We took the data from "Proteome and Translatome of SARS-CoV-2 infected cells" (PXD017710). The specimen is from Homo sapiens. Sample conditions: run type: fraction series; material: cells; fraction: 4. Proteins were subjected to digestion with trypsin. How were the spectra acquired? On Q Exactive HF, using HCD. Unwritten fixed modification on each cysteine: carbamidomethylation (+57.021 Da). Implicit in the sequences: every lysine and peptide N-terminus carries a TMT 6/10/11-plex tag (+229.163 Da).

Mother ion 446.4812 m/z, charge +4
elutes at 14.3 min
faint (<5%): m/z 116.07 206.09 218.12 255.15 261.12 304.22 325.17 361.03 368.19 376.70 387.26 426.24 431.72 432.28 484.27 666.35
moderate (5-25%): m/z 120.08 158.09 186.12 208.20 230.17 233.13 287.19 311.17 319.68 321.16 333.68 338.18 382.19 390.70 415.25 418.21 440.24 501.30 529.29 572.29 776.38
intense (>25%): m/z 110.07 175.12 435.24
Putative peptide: GQNHNVQGFHPYR 99%
Chemical formula: C76[13C]4H116N25[15N]O21
Monoisotopic mass: 1781.8913 Da
Cleavages seen: 11 of 12
Protein: DAZ-associated protein 1 (DAZAP1, Q96EP5)
Taxon: Homo sapiens
Measured neutral mass: 1781.896 Da
Residues the ladder does not order: G8-F9
Ion assignments:
m/z 110.07: H immonium
m/z 120.08: F immonium
m/z 158.09: y1-17
m/z 175.12: y1
m/z 218.12: y3^2
m/z 230.17: whole tag
m/z 233.13: int(PY-28)
m/z 261.12: int(PY)
m/z 287.19: b1
m/z 321.16: y2-17
m/z 325.17: b4-17^2
m/z 333.68: b4^2
m/z 338.18: y2
m/z 382.19: b5-17^2
m/z 387.26: a2
m/z 390.70: b5^2
m/z 415.25: b2
m/z 418.21: y3-17
m/z 431.72: b6-17^2
m/z 435.24: y3
m/z 440.24: b6^2
m/z 501.30: a3
m/z 529.29: b3
m/z 572.29: y4
m/z 666.35: b4
m/z 776.38: y6